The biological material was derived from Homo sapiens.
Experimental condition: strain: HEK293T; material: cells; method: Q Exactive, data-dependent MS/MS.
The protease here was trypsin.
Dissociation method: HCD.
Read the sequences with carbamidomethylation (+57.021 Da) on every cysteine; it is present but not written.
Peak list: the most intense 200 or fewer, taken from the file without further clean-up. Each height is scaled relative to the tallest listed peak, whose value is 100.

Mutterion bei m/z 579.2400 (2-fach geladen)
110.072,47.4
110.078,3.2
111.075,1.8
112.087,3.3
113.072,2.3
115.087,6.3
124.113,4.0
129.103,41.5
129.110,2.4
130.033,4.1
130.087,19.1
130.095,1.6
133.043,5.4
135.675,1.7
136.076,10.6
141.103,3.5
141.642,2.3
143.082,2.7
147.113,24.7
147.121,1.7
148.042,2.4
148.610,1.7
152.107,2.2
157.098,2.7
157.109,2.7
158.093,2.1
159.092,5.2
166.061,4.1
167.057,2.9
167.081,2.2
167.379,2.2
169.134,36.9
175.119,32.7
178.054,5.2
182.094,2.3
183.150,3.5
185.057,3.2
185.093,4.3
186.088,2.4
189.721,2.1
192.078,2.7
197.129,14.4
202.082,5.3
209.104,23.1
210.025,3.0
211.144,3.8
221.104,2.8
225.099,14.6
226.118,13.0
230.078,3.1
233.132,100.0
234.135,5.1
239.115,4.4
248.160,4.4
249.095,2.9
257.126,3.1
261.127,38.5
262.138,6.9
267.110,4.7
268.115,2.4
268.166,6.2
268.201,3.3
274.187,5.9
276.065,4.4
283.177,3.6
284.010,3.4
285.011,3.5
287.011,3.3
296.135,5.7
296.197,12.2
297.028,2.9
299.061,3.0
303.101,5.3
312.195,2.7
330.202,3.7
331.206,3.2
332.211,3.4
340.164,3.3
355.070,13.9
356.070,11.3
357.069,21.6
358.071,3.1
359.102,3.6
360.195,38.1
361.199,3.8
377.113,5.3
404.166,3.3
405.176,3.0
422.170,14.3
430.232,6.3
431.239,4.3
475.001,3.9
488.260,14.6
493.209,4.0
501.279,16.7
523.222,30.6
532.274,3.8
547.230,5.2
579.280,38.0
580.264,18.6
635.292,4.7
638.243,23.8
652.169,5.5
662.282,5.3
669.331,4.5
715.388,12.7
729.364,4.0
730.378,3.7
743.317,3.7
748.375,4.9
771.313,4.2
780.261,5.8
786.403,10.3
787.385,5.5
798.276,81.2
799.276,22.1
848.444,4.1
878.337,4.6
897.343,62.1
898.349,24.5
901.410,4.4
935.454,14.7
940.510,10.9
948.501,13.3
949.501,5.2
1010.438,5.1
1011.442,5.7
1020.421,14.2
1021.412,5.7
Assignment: M[+15.9949]LVCDTCDK
Probability correct: 90%
Elemental formula: C44H76N12O18S3
Monoisotopic mass: 1156.4563 Da
Precursor error: +7.9 ppm
Source protein: Histone-lysine N-methyltransferase 2C (KMT2C, Q8NEZ4)
Taxon: Homo sapiens
Neutral mass: 1156.465 Da
Order not fixed by the main ion series: none
Matched peaks:
147.113	y1+
262.138	y2+
422.170	y3+
523.222	y4+
638.243	y5+
798.276	y6+
897.343	y7+
1010.438	y8+
261.127	b2+
360.195	b3+
129.103	y1-H2O+
130.087	y1-NH3+
780.261	y6-H2O+
197.129	b2-CH4SO+
296.197	b3-CH4SO+
233.132	a2+
276.065	internal CD
359.102	internal CDT-H2O
377.113	internal CDT
133.043	imm C(cam)
234.135	a2+ iso1
361.199	b3+ iso1
799.276	y6+ iso1
898.349	y7+ iso1
1011.442	y8+ iso1